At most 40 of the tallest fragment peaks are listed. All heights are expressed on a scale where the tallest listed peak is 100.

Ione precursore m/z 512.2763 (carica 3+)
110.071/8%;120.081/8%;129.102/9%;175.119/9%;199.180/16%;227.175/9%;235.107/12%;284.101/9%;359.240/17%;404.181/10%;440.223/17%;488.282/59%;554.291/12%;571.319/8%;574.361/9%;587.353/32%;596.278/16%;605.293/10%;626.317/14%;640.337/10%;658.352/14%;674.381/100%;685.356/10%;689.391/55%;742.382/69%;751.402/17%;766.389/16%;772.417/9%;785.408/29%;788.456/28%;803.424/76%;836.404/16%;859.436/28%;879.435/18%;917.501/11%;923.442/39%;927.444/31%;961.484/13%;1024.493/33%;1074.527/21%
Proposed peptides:
  ILVANTSM(+15.99)DADKIK - confident
PTMs: oxidation on M8
Formula: C65H115N17O23S
Monoisotopic mass: 1533.8072 Da
Share of listed intensity explained: 25%
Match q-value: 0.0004
Source protein: CCT-beta (PPAR00522_LOCUS9450, A0A7S0UYV1)
Residues whose order the peaks leave open: A4-N5, A10-K14
Explained peaks: 689.391 is y6, 923.442 is y8, 1024.493 is y9, 199.180 is a2, 596.278 is y11-H2O 2+, 836.404 is y7, 961.484 is b9, 605.293 is y11 2+, 574.361 is y5, 129.102 is y1-H2O, 227.175 is b2, 772.417 is y7-CH4SO

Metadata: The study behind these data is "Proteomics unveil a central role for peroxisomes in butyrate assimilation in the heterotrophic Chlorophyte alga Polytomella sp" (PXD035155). Sample from Polytomella sp. SAG 198.80. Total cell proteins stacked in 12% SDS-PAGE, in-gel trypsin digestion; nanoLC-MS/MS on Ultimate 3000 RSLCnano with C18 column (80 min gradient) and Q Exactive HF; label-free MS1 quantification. Sample details: strain: SAG 198.80; material: cells; medium: HAP medium with acetate (1 gC/L); time: exponential growth phase. The peptides result from digestion with trypsin. Instrument for these spectra: Q Exactive HF.